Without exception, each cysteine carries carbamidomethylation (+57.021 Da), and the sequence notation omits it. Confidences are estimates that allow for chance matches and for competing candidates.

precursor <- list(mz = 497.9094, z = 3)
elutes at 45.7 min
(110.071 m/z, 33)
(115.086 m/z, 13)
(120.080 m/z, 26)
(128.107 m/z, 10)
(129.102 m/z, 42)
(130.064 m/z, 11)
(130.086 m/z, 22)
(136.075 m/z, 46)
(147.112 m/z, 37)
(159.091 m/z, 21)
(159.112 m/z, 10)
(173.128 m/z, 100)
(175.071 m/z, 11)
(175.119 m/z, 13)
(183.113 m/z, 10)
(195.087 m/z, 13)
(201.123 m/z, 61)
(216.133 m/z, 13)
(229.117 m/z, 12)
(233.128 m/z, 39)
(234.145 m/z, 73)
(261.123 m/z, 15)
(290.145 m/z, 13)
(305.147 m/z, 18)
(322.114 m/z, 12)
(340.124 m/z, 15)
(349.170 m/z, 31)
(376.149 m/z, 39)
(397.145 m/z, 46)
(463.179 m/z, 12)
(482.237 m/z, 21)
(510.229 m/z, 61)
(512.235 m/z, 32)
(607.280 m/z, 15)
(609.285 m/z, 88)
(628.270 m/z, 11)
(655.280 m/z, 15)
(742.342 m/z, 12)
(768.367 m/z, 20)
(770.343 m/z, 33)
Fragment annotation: {"147.11": "y1+ +K", "234.15": "y2+ +S", "349.17": "y3+ +D", "512.24": "y4+ +Y", "609.29": "y5+ +P", "305.15": "y5++", "340.12": "b3+ +SDH", "397.15": "b4+ +G", "510.23": "b5+ +L", "607.28": "b6+ +P", "770.34": "b7+ +Y", "129.10": "y1-H2O+", "130.09": "y1-NH3+", "216.13": "y2-H2O+", "322.11": "b3-H2O+", "175.07": "a2+", "482.24": "a5+", "195.09": "HG internal", "233.13": "PY-CO internal", "261.12": "PY internal", "376.15": "PYD internal", "463.18": "PYDS internal", "110.07": "imm(H)", "136.08": "imm(Y)"}
Putative peptide: SDHGLPYLPYDSK
Confidence in the match: 99%
Not ruled out: none close
Theoretical neutral mass: 1490.7042 Da
Bond coverage: 10 of 12
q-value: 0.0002
Source protein: Lactoperoxidase (LPO, P22079)
Protein positions: 337-349
Species: Homo sapiens
Precursor neutral mass: 1490.706 Da
Peptide ends: one end was not made by the enzyme
Order not shown by the fragments: S1-H3

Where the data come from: Sample species: Homo sapiens. Salivary proteins methanol/chloroform precipitated, FASP trypsin digestion, C18 desalting; nanoLC C18 (60 min 6-40% acetonitrile gradient) on Q Exactive Orbitrap, top-10 data-dependent acquisition, positive mode. Recorded for this sample: material: saliva. Protein cleavage by trypsin. Instrument and fragmentation method: Q Exactive, HCD.